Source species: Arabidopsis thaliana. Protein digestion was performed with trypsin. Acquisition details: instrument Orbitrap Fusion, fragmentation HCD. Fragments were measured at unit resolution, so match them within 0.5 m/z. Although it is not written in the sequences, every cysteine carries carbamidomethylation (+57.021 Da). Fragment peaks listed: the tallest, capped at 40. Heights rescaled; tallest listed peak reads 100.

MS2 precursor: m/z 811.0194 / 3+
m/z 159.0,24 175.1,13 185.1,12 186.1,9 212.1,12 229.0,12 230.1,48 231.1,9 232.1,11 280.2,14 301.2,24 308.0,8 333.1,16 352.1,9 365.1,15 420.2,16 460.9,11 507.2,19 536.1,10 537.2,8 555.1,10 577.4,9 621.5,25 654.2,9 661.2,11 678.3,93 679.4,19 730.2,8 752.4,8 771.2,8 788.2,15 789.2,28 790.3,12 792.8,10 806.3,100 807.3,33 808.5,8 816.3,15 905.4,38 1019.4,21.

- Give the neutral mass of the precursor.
  2430.036 Da, found by subtracting 1.00728 from the m/z and multiplying the difference by 3.

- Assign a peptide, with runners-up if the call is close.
  SAAACFGFSGGGNNNNVQGNSSGTR, probability 0.99

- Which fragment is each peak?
  159.0 -> b2; 175.1 -> y1; 212.1 -> b3-H2O; 230.1 -> b3; 301.2 -> b4; 333.1 -> y3; 420.2 -> y4; 507.2 -> y5; 661.2 -> y7-NH3; 678.3 -> y7; 679.4 -> y7 13C; 806.3 -> y8; 807.3 -> y8 13C; 905.4 -> y9; 1019.4 -> y10

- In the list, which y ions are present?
  y1, y3, y4, y5, y7, y8, y9 and y10.

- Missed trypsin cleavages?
  Missed cleavages: none.